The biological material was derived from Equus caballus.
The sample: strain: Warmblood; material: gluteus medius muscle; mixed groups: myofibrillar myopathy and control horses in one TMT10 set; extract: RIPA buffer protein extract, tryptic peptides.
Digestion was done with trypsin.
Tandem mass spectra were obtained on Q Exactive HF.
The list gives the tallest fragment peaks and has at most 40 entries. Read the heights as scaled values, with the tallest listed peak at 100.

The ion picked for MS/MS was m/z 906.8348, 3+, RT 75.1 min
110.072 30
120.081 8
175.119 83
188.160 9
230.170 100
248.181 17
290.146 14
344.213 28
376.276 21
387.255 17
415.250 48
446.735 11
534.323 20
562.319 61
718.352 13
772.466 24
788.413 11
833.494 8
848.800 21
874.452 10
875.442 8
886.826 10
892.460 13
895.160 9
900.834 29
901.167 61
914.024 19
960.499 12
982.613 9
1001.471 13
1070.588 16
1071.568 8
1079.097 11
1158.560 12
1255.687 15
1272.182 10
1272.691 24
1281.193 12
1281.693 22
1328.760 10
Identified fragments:
m/z 175.12: y1
m/z 290.15: y2
m/z 892.46: y7
m/z 446.74: y7²⁺
m/z 1079.10: y17²⁺
m/z 344.21: b1
m/z 415.25: b2
m/z 562.32: b3
m/z 788.41: b5
m/z 960.50: b7
m/z 772.47: b10²⁺
m/z 914.02: b13²⁺
m/z 1272.69: b19²⁺
m/z 874.45: y7-H2O
m/z 875.44: y7-NH3
m/z 1158.56: y10-NH3
m/z 1070.59: y17-NH3²⁺
m/z 387.26: a2
m/z 534.32: a3
m/z 900.83: p-H2O³⁺
m/z 901.17: p-NH3³⁺
m/z 120.08: immonium F
m/z 230.17: tag ion
Leading candidate: (tmt)-NAFPEATIIK(tmt)PADIFGREDR, probability 0.90
Modified residues: a TMT 6/10/11-plex tag on the N-terminus and a TMT 6/10/11-plex tag on K10
Molecular formula: C117[13C]8H198N30[15N]2O35
Calculated monoisotopic mass: 2717.4906 Da
Bond coverage: 9 of 19
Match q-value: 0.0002
Observed mass: 2717.483 Da
Stretches of unproven order: P4-E5, A6-T7, I8-K10, P11-D13, I14-E18